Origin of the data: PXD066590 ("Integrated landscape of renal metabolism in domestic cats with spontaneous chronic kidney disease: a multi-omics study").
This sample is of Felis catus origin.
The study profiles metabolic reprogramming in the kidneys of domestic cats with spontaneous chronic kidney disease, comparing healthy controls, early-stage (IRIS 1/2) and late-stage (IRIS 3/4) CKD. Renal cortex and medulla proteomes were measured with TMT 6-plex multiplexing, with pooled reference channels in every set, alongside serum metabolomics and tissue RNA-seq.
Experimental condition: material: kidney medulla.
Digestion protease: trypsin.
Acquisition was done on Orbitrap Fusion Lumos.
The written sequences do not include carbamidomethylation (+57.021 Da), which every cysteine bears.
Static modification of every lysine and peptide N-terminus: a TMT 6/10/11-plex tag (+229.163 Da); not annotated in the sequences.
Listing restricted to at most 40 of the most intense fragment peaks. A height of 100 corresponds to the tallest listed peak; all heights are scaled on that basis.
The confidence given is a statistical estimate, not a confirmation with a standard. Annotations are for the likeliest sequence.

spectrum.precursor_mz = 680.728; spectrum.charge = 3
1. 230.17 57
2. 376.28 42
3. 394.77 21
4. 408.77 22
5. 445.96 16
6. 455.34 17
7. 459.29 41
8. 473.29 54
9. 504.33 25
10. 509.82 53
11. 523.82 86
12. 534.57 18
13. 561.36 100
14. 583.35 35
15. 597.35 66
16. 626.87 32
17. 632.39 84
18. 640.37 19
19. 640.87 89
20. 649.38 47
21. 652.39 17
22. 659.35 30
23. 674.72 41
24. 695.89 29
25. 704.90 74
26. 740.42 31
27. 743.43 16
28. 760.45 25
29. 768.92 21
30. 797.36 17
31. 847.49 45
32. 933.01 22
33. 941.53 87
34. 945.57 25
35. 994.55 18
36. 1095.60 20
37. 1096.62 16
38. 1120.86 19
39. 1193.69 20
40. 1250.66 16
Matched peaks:
* 376.28 = y1 +K
* 504.33 = y2 +Q
* 561.36 = y3 +G
* 632.39 = y4 +A
* 760.45 = y5 +Q
* 847.49 = y6 +S
* 994.55 = y7 +F
* 1095.60 = y8 +T
* 408.77 = b3 2+ +KTQ
* 945.57 = b4 +E
* 473.29 = b4 2+
* 523.82 = b5 2+ +T
* 1193.69 = b6 +F
* 597.35 = b6 2+
* 640.87 = b7 2+ +S
* 704.90 = b8 2+ +Q
* 740.42 = b9 2+ +A
* 768.92 = b10 2+ +G
* 743.43 = y5-NH3
* 695.89 = b8-H2O 2+
* 674.72 = precursor-H2O 3+
* 230.17 = cleaved tag
Suggested sequence: KTQETFSQAGQK (prob. 0.99)
Modified residues: only the fixed ones
Elemental formula: C81[13C]12H153N20[15N]3O27
Calculated mass: 2039.1620 Da
Intensity explained: 65%
From protein: TPD52 like 2 (TPD52L2, A0ABI7WT49)
Position in protein: 128-139
Observed mass: 2039.162 Da
Order not shown by the fragments: K1-Q3